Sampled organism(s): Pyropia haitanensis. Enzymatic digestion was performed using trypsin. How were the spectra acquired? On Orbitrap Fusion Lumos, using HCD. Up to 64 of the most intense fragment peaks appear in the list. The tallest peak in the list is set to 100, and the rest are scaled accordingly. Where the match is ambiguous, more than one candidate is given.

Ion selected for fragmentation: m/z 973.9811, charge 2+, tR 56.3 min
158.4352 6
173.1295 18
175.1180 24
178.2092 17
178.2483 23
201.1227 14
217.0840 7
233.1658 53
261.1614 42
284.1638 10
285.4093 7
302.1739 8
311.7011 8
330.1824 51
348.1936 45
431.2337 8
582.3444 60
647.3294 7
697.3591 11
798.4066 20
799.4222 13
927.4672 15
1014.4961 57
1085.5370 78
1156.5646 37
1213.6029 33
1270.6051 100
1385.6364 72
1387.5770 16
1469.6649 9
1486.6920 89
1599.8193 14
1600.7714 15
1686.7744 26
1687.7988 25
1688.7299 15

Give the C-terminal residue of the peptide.
Arginine, written R.

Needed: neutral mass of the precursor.
With 1.00728 as the proton mass, (m/z − 1.00728) × 2 = 1945.948 Da.

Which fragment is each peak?
175.1180 = y1 | 582.3444 = y4 | 697.3591 = y5 | 798.4066 = y6 | 927.4672 = y7 | 1014.4961 = y8 | 1085.5370 = y9 | 1156.5646 = y10 | 1213.6029 = y11 | 1270.6051 = y12 | 1385.6364 = y13 | 1486.6920 = y14 | 1686.7744 = y16 | 261.1614 = b2 | 348.1936 = b3 | 1469.6649 = y14-NH3 | 330.1824 = b3-H2O | 233.1658 = a2 | 173.1295 = int LS-CO | 201.1227 = int LS | 217.0840 = int TD | 284.1638 = int SLT-H2O | 302.1739 = int SLT

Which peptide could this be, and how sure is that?
FLSLTDGGAASETDFFIR
Confidence: 99%

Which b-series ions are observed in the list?
b2 and b3.

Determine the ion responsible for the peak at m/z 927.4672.
That's y7 at m/z 927.4672, in other words the last 7 residues (ETDFFIR), charge 1+.

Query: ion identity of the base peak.
Ion: y12. m/z: 1270.6051. Corresponds to the last 12 residues (GGAASETDFFIR), charge 1+.

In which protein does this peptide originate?
Uncharacterized protein (I4F81_006312, A0ACC3C1M2, Pyropia yezoensis), residues 124 to 141.